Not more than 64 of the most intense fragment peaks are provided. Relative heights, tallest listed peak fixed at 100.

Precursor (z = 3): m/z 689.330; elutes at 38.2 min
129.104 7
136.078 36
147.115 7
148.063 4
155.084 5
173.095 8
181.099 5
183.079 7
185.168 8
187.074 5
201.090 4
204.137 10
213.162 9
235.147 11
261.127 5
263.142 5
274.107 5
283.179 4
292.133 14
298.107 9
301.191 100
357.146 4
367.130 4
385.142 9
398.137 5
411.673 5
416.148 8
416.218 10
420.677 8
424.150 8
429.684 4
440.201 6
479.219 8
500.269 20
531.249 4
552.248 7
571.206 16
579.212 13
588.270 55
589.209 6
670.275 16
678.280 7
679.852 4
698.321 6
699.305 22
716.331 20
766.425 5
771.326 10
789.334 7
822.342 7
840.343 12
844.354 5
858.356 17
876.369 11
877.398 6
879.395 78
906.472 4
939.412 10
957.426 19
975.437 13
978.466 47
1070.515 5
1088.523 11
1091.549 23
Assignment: EADSGEVTSVIVYQGDDPGK [very high, 99%]
Monoisotopic mass: 2064.9488 Da | Backbone bonds with an ion: 13 of 19 | Source protein: UPF0561 protein C2orf68 (C2orf68, Q2NKX9) | Protein positions: 113-132 | Neutral mass: 2064.968 Da | Residues the ladder does not order: E1-A2, D3-T8
Assigned peaks:
m/z 129.104: y1-H2O
m/z 136.078: imm Y
m/z 147.115: y1
m/z 155.084: int PG
m/z 173.095: a2
m/z 183.079: b2-H2O
m/z 185.168: int VI-CO
m/z 187.074: int AD
m/z 201.090: b2
m/z 204.137: y2
m/z 213.162: int VI
m/z 235.147: int VY-CO
m/z 263.142: int VY
m/z 274.107: int ADS
m/z 283.179: y3-H2O
m/z 292.133: int YQ
m/z 298.107: b3-H2O
m/z 301.191: y3
m/z 385.142: b4-H2O
m/z 416.148: int QGDD
m/z 416.218: y4
m/z 440.201: y8++
m/z 531.249: y5
m/z 571.206: b6-H2O
m/z 588.270: y6
m/z 670.275: b7-H2O
m/z 698.321: y7-H2O
m/z 699.305: y7-NH3
m/z 716.331: y7
m/z 771.326: b8-H2O
m/z 789.334: b8
m/z 858.356: b9-H2O
m/z 876.369: b9
m/z 879.395: y8
m/z 957.426: b10-H2O
m/z 975.437: b10
m/z 978.466: y9
m/z 1070.515: b11-H2O
m/z 1088.523: b11
m/z 1091.549: y10

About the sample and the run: This one is from Homo sapiens. Fragmentation: HCD.